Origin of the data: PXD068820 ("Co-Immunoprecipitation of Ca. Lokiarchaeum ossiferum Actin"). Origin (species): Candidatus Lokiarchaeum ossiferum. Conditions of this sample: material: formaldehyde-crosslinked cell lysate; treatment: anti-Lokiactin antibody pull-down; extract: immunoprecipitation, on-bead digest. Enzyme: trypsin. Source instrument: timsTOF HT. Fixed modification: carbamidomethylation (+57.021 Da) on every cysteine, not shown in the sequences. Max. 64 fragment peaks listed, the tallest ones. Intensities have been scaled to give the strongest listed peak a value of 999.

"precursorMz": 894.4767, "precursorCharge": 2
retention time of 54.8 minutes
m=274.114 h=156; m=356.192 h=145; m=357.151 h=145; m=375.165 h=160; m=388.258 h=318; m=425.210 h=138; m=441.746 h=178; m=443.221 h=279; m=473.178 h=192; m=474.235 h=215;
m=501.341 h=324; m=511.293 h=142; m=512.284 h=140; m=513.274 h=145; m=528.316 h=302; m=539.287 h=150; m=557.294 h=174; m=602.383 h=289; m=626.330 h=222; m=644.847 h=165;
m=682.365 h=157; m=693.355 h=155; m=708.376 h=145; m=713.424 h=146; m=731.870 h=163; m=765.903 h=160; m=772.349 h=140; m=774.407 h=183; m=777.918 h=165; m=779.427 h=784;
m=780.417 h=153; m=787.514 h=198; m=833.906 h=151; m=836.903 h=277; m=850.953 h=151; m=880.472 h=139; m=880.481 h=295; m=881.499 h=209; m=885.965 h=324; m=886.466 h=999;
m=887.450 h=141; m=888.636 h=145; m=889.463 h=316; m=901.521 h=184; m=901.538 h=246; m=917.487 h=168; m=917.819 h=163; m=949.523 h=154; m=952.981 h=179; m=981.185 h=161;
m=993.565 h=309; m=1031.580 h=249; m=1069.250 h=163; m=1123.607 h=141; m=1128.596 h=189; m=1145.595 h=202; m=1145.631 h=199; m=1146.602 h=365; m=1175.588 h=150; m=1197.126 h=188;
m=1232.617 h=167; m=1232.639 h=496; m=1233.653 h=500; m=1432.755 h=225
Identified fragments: {"y4": 388.258, "y5": 501.341, "y6": 602.383, "y9": 901.538, "y11": 1145.595, "y12": 1232.639, "y14": 1432.755, "b4": 356.192, "b5": 443.221, "y11-NH3": 1128.596, "y14-NH3^2": 708.376, "b5-H2O": 425.210, "b6-NH3": 539.287, "prec-NH3^2": 885.965}
Assignment: AGINSLSDEDLATIAGLK, probability 0.90
PTMs: none; Molecular formula: C76H130N20O29; Intensity explained: 24%; Bond coverage: 8 of 17; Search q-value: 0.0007; Source protein: Aldo/keto reductase (NEF87_003129, A0ABY6HWL0); Protein positions: 268-285; Protein's organism: Candidatus Lokiarchaeum; Neutral mass: 1786.939 Da; Stretches of unproven order: A1-N4, D8-E9, D10-A12, A15-K18